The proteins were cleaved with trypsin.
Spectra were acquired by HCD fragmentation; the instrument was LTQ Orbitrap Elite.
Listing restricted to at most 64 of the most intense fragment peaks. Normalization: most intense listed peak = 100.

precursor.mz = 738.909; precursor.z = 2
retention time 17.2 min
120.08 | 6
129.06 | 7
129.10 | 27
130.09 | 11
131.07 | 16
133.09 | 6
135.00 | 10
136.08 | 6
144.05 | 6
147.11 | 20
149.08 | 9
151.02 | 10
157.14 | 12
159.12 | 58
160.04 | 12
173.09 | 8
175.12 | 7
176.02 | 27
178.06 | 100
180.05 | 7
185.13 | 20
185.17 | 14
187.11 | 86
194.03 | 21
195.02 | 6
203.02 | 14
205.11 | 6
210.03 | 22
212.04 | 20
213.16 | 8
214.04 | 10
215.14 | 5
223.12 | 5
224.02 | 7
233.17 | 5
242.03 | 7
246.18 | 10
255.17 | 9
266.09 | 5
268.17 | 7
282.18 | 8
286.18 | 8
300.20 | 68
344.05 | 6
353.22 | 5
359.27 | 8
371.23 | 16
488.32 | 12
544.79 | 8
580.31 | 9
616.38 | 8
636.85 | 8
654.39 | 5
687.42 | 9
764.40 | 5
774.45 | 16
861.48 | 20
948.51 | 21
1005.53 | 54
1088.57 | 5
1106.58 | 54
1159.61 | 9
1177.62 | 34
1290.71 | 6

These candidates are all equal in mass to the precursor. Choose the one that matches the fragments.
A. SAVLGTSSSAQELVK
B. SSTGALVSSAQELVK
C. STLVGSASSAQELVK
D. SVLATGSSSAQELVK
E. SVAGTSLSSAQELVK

Best fit: D
For the b and y ions, the match counts are 10 for A, 7 for B, 7 for C, 15 for D and 9 for E.

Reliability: probable, 90%
Fragment matches:
129.10,y1-H2O
130.09,y1-NH3
147.11,y1
157.14,internal LA-CO
159.12,a2
173.09,internal AT
185.13,internal LA
185.17,internal VL-CO
187.11,b2
213.16,internal VL
246.18,y2
268.17,internal LAT-H2O
282.18,b3-H2O
286.18,internal LAT
300.20,b3
353.22,b4-H2O
359.27,y3
371.23,b4
488.32,y4
544.79,y11-H2O++
580.31,y12-H2O++
616.38,y5
636.85,y13-H2O++
687.42,y6
774.45,y7
861.48,y8
948.51,y9
1005.53,y10
1088.57,y11-H2O
1106.58,y11
1159.61,y12-H2O
1177.62,y12
1290.71,y13